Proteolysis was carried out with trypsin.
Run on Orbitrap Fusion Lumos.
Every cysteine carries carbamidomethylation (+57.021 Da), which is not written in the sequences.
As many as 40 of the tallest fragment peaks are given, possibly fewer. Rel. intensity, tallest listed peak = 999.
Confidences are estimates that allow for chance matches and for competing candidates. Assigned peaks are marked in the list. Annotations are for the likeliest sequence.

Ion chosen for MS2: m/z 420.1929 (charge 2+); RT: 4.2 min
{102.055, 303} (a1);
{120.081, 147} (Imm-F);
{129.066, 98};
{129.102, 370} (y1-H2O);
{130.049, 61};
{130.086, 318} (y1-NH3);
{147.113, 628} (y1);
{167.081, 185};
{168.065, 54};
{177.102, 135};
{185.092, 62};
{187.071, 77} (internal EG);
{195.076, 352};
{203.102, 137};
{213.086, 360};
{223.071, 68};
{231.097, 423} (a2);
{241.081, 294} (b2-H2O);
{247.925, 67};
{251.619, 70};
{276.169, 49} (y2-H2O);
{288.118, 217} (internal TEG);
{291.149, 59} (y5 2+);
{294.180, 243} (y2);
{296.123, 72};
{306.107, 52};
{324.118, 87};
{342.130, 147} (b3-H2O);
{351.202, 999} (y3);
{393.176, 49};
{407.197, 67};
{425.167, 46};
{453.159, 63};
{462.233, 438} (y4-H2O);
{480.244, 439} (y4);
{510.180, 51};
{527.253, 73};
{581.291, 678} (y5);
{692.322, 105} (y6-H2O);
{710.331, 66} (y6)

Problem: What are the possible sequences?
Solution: EETEGFK 0.99

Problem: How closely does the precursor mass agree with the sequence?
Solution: We calculate m/z 420.1927, so the error is +0.5 ppm.